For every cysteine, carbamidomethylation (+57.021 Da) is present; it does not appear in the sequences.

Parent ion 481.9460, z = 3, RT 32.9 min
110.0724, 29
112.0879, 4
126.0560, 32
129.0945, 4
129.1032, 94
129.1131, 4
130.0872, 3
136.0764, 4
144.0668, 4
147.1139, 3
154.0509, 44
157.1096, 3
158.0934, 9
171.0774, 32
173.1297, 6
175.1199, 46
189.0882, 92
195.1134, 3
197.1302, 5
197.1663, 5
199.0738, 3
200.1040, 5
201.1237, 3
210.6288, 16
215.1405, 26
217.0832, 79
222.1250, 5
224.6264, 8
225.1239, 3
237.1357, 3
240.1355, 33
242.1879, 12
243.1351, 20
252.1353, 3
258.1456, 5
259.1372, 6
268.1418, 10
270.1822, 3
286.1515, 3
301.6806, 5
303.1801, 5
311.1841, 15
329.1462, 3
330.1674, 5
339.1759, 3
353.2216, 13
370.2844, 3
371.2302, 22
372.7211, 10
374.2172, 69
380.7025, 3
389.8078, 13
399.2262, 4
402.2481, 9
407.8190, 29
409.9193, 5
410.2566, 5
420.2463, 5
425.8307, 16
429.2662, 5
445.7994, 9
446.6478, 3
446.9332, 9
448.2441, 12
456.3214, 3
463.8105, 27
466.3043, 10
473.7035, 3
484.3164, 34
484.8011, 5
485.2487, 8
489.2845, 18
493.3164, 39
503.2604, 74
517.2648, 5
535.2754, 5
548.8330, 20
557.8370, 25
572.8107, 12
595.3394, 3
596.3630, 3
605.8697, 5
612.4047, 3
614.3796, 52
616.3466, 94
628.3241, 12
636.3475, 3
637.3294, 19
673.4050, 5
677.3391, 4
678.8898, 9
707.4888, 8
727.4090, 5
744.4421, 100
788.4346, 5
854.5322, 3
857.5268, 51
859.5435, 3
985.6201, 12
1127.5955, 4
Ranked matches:
1. SELEKIKLEAQR: very high
Theoretical neutral mass: 1442.8093 Da; Mass error: +4.8 ppm; Matched intensity: 62%; Protein: Huntingtin-interacting protein 1-related protein (HIP1R, O75146); Residues: 368-379; Taxon: Homo sapiens; Residues whose order the peaks leave open: S1-E2
Identified fragments: [(112.0879, "immonium R-NH3"), (129.1131, "immonium R"), (157.1096, "y1-H2O"), (158.0934, "y1-NH3"), (175.1199, "y1"), (189.0882, "a2"), (199.0738, "b2-H2O"), (200.1040, "internal-AQ"), (215.1405, "internal-EL-CO"), (217.0832, "b2"), (225.1239, "internal-EL-H2O"), (240.1355, "internal-EK-H2O"), (242.1879, "internal-KI"), (243.1351, "internal-EL"), (252.1353, "y4 2+"), (258.1456, "internal-EK"), (286.1515, "y2-NH3"), (303.1801, "y2"), (329.1462, "internal-EAQ"), (330.1674, "b3"), (353.2216, "internal-LEK-H2O"), (370.2844, "internal-KIK"), (371.2302, "internal-LEK"), (372.7211, "y6 2+"), (374.2172, "y3"), (409.9193, "y10 3+"), (410.2566, "y10 3+ isotope"), (429.2662, "y7 2+"), (484.3164, "internal-LEKI"), (484.8011, "y8-NH3 2+"), (485.2487, "y4-H2O"), (493.3164, "y8 2+"), (503.2604, "y4"), (548.8330, "y9-H2O 2+"), (557.8370, "y9 2+"), (605.8697, "y10-NH3 2+"), (614.3796, "y10 2+"), (616.3466, "y5"), (727.4090, "y6-NH3"), (744.4421, "y6"), (857.5268, "y7"), (985.6201, "y8")]

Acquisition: Sample species: Homo sapiens. Peptides were produced with trypsin as the protease. These are HCD spectra.